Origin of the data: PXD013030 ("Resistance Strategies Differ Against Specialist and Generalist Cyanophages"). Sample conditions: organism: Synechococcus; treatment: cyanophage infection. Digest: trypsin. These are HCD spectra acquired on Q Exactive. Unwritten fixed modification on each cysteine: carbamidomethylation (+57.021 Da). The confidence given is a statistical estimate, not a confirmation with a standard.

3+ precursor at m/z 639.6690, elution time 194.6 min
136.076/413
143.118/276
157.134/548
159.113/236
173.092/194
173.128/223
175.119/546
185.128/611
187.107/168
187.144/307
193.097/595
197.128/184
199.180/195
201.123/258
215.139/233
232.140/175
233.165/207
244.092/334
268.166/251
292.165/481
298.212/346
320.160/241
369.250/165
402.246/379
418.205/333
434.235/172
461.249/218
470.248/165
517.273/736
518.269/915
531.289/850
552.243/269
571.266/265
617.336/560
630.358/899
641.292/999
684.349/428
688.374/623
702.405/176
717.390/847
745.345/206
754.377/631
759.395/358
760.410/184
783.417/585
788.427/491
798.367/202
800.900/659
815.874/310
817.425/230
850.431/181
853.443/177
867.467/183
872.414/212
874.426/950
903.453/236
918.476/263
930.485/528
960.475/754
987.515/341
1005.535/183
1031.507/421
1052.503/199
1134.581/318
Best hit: KNAPCIVFIDEIDAVGR 0.99
Formula: C84H137N23O26S; Calculated monoisotopic mass: 1915.9826 Da; Error: +1.3 ppm; Matched intensity: 26%; Cleavages seen: 11 of 16; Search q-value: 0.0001
Interpreted peaks:
175.119 y1
232.140 y2
402.246 y4
517.273 y5
571.266 b5
630.358 y6
684.349 b6
759.395 y7
783.417 b7
874.426 y8
930.485 b8
987.515 y9
1134.581 y10